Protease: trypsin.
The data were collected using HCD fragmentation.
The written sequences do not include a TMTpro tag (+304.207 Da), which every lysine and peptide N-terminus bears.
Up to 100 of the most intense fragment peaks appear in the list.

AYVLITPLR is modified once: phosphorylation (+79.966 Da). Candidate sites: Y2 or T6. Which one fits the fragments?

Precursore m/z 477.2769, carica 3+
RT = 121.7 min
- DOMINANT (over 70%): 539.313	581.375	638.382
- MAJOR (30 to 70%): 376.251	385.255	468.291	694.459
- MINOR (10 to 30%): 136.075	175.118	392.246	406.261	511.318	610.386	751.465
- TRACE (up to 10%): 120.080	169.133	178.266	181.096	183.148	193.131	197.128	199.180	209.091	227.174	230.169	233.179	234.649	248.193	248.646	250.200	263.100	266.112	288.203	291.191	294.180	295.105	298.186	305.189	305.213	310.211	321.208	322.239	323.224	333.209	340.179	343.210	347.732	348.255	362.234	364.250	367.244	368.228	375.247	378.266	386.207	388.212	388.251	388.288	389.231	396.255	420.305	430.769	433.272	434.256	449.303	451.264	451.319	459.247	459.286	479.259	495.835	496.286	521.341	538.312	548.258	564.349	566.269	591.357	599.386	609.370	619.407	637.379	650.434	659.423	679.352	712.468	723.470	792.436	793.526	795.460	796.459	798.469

Answer: T6 (AYVLIT[Phospho]PLR). Supporting ion data: b2 at 539.313, b3 at 638.382 and b4 at 751.465. Fit: T6, not Y2.

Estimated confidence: 99%
Fragment matches:
- 539.313: b2
- 638.382: b3
- 581.375: y5-H3PO4
- 376.251: b1
- 468.291: y4-H3PO4
- 694.459: y6-H3PO4
- 385.255: y3
- 751.465: b4
- 511.318: a2
- 175.118: y1
- 610.386: a3
- 136.075: Imm-Y
- 305.213: intact tag
- 792.436: y6
- 291.191: y5-H3PO4++
- 199.180: int. LI-CO
- 679.352: y5
- 348.255: a1
- 388.212: y6-NH3++
- 347.732: y6-H3PO4++
- 548.258: y4-H2O
- 368.228: y3-NH3
- 566.269: y4
- 288.203: y2
- 340.179: y5++
- 193.131: y3++
- 793.526: y7-H3PO4
- 723.470: a4
- 367.244: y3-H2O
- 234.649: y4-H3PO4++
- 227.174: int. LI
- 295.105: int. IT[Phospho]